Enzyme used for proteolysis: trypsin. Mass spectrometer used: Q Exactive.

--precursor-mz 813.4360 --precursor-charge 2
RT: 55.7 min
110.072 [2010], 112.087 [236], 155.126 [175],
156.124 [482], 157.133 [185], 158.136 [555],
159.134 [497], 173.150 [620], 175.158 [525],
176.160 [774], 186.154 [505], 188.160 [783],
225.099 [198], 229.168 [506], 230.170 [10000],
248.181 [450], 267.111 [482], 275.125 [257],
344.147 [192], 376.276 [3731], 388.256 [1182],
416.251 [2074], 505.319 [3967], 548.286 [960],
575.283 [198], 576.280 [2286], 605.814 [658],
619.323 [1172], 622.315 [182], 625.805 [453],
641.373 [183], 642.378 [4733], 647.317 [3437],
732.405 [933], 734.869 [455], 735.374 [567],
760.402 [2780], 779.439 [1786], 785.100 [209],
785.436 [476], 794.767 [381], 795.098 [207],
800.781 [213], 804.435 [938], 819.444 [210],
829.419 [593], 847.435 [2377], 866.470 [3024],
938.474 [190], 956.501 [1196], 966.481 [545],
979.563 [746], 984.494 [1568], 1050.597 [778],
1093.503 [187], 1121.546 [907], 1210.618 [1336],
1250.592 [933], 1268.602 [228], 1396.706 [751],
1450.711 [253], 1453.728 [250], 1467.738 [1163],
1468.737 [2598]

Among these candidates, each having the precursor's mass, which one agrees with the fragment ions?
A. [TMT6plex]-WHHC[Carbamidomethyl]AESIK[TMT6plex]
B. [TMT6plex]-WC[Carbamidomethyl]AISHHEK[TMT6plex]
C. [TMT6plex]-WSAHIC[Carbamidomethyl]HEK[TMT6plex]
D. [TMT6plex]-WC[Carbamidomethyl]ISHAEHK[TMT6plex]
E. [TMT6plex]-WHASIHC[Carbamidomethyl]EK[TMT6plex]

(B)
In terms of matched b and y ions, the counts are 6 for A, 18 for B, 10 for C, 10 for D and 8 for E.

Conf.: near certain
Peaks accounted for: Imm-H = 110.072 | internal-SH = 225.099 | tag ion = 230.170 | internal-HE = 267.111 | internal-HH = 275.125 | y1 = 376.276 | a1 = 388.256 | b1 = 416.251 | y2 = 505.319 | a2 = 548.286 | b2 = 576.280 | y8^2 = 605.814 | a3 = 619.323 | b8^2 = 625.805 | y3 = 642.378 | b3 = 647.317 | a4 = 732.405 | b4 = 760.402 | y4 = 779.439 | precursor-H2O^2 = 804.435 | a5 = 819.444 | b5-H2O = 829.419 | b5 = 847.435 | y5 = 866.470 | a6 = 956.501 | b6-H2O = 966.481 | y6 = 979.563 | b6 = 984.494 | y7 = 1050.597 | b7 = 1121.546 | y8 = 1210.618 | b8 = 1250.592